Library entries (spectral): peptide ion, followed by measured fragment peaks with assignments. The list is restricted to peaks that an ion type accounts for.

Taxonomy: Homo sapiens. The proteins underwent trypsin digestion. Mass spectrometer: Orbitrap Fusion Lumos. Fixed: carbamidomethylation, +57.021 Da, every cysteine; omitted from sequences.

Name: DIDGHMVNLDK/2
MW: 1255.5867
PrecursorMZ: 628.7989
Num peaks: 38
129.102 319 y1-H2O+
130.086 199 y1-NH3+
147.112 352 y1+
167.093 36 internal GH-CO
195.087 68 internal GH
200.139 207 internal NL-CO
201.123 999 a2+
228.134 102 internal NL
229.118 144 b2+
244.128 38 y2-H2O+
262.139 304 y2+
310.115 89 internal DGH
326.132 41 b3-H2O+
344.145 46 b3+
375.224 83 y3+
428.721 125 y7++
441.155 112 internal DGHM
457.232 144 y8++
489.266 194 y4+
510.231 169 a5+
514.745 258 y9++
538.225 221 b5+
571.291 63 y10++
588.337 198 y5+
641.271 60 a6+
669.266 227 b6+
719.375 328 y6+
768.335 181 b7+
854.383 38 a8+
856.436 135 y7+
865.359 52 b8-NH3+
882.375 302 b8+
913.450 174 y8+
995.460 93 b9+
1011.463 63 y9-NH3+
1028.481 379 y9+
1093.461 48 b10-NH3+
1110.486 124 b10+
Est. probability: 0.99

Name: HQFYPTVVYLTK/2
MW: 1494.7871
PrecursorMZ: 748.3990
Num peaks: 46
129.102 203 y1-H2O+
130.086 118 y1-NH3+
136.075 526 Imm-Y
147.112 247 y1+
181.097 44 internal PT-H2O
199.107 54 internal PT
230.150 138 y2-H2O+
248.114 121 b2-H2O+
248.160 464 y2+
249.098 503 b2-NH3+
266.125 999 b2+
276.135 89 internal QF
277.154 44 internal YL
280.166 99 internal PTV-H2O
298.176 72 internal PTV
361.245 177 y3+
395.183 294 b3-H2O+
397.244 143 internal PTVV
413.194 297 b3+
428.212 169 b7-H2O++
437.216 62 b7++
439.200 100 internal QFY
460.776 98 y8++
486.752 87 b8++
524.309 326 y4+
542.301 62 y9++
548.262 132 a4+
560.310 125 internal PTVVY
576.257 321 b4+
623.380 221 y5+
670.872 104 y11-H2O++
673.394 121 internal PTVVYL
722.443 74 y6+
756.352 110 b6-H2O+
823.504 53 y7+
855.416 105 b7-H2O+
873.429 419 b7+
920.548 721 y8+
954.476 50 b8-H2O+
972.496 481 b8+
1083.612 322 y9+
1135.561 280 b9+
1230.683 548 y10+
1248.649 102 b10+
1341.717 112 y11-NH3+
1358.745 121 y11+
Est. probability: 0.99

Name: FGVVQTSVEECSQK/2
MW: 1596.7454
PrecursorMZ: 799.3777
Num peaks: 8
205.096 490 b2+
228.134 353 internal VQ
304.165 864 b3+
651.274 335 y5+
780.320 452 y6+
966.417 619 y8+
1067.467 999 y9+
1178.507 452 y10-NH3+
Est. probability: 0.99

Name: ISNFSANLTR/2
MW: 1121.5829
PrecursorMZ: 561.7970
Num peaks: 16
120.081 156 Imm-F
173.128 312 a2+
175.119 160 y1+
201.123 349 b2+
276.167 84 y2+
297.156 150 b3-H2O+
315.166 110 b3+
503.292 163 y4+
574.330 333 y5+
661.362 999 y6+
808.430 552 y7+
905.450 124 y8-NH3+
922.472 607 y8+
991.498 141 y9-H2O+
992.484 162 y9-NH3+
1009.501 945 y9+
Est. probability: 0.99